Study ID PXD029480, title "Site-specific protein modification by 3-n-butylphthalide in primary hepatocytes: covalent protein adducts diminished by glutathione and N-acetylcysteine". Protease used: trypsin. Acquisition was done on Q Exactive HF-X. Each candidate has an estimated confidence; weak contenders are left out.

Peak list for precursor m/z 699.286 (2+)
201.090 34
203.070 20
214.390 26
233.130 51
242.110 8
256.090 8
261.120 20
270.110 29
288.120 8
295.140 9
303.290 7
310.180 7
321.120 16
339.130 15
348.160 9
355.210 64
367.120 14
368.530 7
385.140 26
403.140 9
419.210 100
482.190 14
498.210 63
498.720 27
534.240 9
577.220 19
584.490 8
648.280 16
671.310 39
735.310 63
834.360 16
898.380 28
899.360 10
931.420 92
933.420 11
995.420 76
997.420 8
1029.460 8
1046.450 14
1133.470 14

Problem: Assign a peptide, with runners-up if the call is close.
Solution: EASDPYSNDPM[Oxidation]R
Conf.: 85%
Lower-ranked matches: EASDPYSNDP[Oxidation]MR - 10%
Same sequence; the site is what is uncertain.

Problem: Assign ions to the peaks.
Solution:
y3: 419.21
y8: 995.42
y3-CH4SO: 355.21
y6: 735.31
y8++: 498.21
y6-CH4SO: 671.31
b2: 201.09
b3-H2O: 270.11
y7: 898.38
b4-H2O: 385.14
y5: 648.28
b5-H2O: 482.19
y4: 534.24
b4: 403.14
b3: 288.12

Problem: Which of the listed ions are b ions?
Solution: b2, b3 and b4.

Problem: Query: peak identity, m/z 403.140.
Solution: m/z 403.140 = b4; the first 4 residues (EASD), charge 1+.

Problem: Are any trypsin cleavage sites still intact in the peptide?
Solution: There are none.